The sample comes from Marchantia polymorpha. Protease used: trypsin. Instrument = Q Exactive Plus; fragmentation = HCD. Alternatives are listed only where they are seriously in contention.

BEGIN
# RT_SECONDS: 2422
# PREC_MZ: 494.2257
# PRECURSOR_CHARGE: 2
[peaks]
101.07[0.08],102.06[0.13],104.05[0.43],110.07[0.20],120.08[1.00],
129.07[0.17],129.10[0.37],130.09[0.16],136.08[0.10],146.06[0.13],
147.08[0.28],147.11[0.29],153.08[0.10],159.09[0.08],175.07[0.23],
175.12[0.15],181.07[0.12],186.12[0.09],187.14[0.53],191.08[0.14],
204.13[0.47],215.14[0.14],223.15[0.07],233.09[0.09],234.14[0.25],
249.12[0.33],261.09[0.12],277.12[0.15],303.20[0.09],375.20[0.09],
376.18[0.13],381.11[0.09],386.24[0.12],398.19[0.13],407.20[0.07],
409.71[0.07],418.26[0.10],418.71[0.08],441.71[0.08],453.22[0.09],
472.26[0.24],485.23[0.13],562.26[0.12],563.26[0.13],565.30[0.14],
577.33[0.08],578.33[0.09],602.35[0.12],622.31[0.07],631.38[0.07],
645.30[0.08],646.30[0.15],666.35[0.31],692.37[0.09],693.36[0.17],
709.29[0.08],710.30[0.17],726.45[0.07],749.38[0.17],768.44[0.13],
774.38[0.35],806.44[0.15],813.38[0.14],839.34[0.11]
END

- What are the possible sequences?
  SSM(ox)TM(ox)ALSK
Conf.: very high
Runners-up: none in contention

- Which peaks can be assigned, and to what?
  104.05  imm M
129.10  y1-H2O
130.09  y1-NH3
147.08  a2
147.11  y1
175.07  b2
234.14  y2
375.20  y7-CH4SO++
398.19  y7-H2O++
407.20  y7++
418.26  y4
441.71  y8-H2O++
565.30  y5
602.35  y6-CH4SO
666.35  y6
749.38  y7-CH4SO
813.38  y7

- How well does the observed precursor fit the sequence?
  Against the calculated m/z of 494.2279, the error is -4.5 ppm.

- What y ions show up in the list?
  y1, y2, y4, y5, y6 and y7.

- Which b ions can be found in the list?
  b2.